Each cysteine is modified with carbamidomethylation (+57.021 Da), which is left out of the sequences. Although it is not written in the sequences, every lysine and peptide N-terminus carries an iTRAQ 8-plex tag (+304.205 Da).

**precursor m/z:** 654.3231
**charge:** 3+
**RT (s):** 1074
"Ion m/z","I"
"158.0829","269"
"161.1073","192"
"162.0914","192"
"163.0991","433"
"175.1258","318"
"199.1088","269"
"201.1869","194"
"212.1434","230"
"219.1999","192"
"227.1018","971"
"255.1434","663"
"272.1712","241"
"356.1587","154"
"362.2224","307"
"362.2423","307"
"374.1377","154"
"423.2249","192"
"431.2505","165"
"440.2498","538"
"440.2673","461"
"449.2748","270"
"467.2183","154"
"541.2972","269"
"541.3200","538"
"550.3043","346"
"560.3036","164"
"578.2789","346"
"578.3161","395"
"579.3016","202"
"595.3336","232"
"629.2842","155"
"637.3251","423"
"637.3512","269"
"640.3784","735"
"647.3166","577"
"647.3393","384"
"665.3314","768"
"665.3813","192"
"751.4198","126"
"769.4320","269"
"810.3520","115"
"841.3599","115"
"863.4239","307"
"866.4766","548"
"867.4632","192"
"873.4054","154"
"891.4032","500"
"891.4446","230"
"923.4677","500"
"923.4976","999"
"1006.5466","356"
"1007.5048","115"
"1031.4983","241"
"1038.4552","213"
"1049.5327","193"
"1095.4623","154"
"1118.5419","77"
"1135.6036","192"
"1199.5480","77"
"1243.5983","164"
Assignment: GSESPEM[Oxidation]GPEVTPAPR
Conf.: near certain, 99%
Molecular formula: C75[13C]7H133N22[15N]O30S; Mass error: -2.0 ppm; Bonds covered: 12 of 15; Protein match: RFX-type winged-helix domain-containing protein (RFX5, A0ABI7Z5I6); Organism: Felis catus; Residues the ladder does not order: P5-E6, P13-A14, P15-R16
Annotation:
int. TP: 199.1088
y2-NH3: 255.1434
y2: 272.1712
b1: 362.2423
int. PEM[Oxidation]: 374.1377
b2-H2O: 431.2505
y4: 440.2673
b2: 449.2748
y5: 541.3200
a3: 550.3043
b3-H2O: 560.3036
b3: 578.3161
a4: 637.3512
y6: 640.3784
b4-H2O: 647.3393
b4: 665.3314
y7-H2O: 751.4198
y7: 769.4320
y8: 866.4766
b6: 891.4446
y9: 923.4976
b8-CH4SO: 1031.4983
b7: 1038.4552

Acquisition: The sample is from Felis catus. Conditions of this sample: time: 7 days post-infection. Peptides were generated by digestion with trypsin. Data acquired on TripleTOF 5600.